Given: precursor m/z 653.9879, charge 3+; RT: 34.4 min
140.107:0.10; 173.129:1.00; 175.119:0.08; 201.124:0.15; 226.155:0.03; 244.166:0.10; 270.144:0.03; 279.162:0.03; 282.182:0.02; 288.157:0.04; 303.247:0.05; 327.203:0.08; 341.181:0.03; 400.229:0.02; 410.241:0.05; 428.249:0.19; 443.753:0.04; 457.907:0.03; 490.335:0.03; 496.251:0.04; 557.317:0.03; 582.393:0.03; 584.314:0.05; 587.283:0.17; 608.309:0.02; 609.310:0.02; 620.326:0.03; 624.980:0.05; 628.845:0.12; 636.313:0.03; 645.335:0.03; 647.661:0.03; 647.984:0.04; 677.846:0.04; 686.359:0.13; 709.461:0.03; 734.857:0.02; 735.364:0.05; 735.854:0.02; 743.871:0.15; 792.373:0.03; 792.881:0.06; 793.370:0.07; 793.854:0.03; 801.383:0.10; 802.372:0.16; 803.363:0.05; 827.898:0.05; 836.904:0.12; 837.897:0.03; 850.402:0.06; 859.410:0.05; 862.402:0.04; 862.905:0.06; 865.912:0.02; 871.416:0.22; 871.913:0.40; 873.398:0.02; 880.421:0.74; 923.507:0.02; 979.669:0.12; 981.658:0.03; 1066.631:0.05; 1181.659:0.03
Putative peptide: SISADDDLQESSRRPQR
How sure: 99%
Competing matches: none in contention
Elemental formula: C77H130N28O32
Explained intensity: 66%
Organism: Homo sapiens
Observed mass: 1958.942 Da
Residues the ladder does not order: L8-E10, S11-R14, P15-Q16
Annotation: 173.129 -> a2; 880.421 -> y15²⁺; 871.913 -> y15-NH3²⁺; 871.416 -> y15-H2O²⁺; 587.283 -> y15³⁺; 201.124 -> b2; 743.871 -> y12²⁺; 686.359 -> y11²⁺; 628.845 -> y10²⁺; 836.904 -> y14²⁺; 801.383 -> y13²⁺; 175.119 -> y1; 735.364 -> y12-NH3²⁺; 827.898 -> y14-H2O²⁺; 624.980 -> y16³⁺; 647.984 -> precursor-H2O³⁺; 443.753 -> y7²⁺; 677.846 -> y11-NH3²⁺; 288.157 -> b3; 620.326 -> y10-NH3²⁺; 270.144 -> b3-H2O; 341.181 -> b4-H2O; 400.229 -> y3

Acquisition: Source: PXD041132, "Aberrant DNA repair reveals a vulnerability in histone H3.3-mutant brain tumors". The sample originates from Homo sapiens. Sample conditions: strain: U2OS; material: cells (histone gel bands from total extract). The enzyme used for digestion was trypsin. Instrument: Q Exactive HF, HCD.